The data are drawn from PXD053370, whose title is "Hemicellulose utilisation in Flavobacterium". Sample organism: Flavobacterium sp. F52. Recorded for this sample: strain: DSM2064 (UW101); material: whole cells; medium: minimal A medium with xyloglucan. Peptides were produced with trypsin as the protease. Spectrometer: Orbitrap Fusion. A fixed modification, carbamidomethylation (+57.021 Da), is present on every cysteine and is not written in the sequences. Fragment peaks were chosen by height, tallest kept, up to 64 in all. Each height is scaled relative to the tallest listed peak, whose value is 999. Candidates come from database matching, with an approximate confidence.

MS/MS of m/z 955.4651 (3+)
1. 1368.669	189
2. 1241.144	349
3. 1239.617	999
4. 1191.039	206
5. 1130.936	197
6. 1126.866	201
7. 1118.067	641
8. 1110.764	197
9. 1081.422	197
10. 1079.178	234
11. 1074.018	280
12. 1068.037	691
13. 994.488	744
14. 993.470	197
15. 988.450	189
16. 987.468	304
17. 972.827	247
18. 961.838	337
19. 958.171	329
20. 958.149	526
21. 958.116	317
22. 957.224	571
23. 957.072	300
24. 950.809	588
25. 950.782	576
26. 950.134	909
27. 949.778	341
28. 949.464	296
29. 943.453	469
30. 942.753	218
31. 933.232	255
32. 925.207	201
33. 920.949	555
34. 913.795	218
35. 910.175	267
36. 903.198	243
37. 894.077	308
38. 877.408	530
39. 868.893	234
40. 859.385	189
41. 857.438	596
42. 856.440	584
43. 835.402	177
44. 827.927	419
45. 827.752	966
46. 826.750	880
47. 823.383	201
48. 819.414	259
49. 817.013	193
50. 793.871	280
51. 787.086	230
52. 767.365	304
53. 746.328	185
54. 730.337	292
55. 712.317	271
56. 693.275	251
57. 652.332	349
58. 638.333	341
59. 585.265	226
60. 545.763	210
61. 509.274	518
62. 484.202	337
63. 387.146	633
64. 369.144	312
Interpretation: EGAEPFVFFEGPPSAN(+0.98)GLPGIHHVMAR, medium
Annotated peaks:
y9++	509.274
y16++	827.927
y17++ +G	856.440
y18++ +E	920.949
y19++ +F	994.488
y20++ +F	1068.037
y23++ +PFV	1239.617
b4	387.146
b5 +P	484.202
b7 +FV	730.337
b8 +F	877.408
y16-NH3++	819.414
b4-H2O	369.144
b7-H2O	712.317
b8-H2O	859.385
precursor-H2O+++	949.464
precursor-NH3+++	949.778
internal PFVFF	638.333